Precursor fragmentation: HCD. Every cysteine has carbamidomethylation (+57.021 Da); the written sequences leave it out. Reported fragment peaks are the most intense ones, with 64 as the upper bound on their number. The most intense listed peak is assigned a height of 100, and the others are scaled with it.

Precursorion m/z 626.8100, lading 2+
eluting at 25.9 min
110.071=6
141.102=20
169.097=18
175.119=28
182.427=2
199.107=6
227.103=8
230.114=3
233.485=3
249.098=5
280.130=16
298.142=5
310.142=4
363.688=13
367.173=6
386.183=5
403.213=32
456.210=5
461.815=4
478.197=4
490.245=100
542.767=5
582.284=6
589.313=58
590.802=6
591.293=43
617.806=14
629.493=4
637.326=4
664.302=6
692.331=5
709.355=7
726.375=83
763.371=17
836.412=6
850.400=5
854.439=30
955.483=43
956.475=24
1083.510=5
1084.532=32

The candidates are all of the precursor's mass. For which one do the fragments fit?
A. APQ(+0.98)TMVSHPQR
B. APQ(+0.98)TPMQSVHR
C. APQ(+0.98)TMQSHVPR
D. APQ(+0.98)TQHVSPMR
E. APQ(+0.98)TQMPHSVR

Answer: D
b and y ions matched in the spectrum: 8 for A, 8 for B, 8 for C, 16 for D and 10 for E.

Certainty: high
Matched peaks: {"H immonium": 110.071, "a2": 141.102, "b2": 169.097, "y1": 175.119, "PQ(+0.98)-CO internal": 199.107, "PQ(+0.98) internal": 227.103, "TQ internal": 230.114, "b3-H2O": 280.130, "b3": 298.142, "y6²⁺": 363.688, "TQH internal": 367.173, "y3-NH3": 386.183, "y3": 403.213, "PQ(+0.98)TQ internal": 456.210, "y4": 490.245, "y9²⁺": 542.767, "y10-H2O²⁺": 582.284, "y5": 589.313, "y10²⁺": 591.293, "precursor-H2O²⁺": 617.806, "b6": 664.302, "y6-NH3": 709.355, "y6": 726.375, "b7": 763.371, "y7-H2O": 836.412, "b8": 850.400, "y7": 854.439, "y8": 955.483, "y9": 1084.532}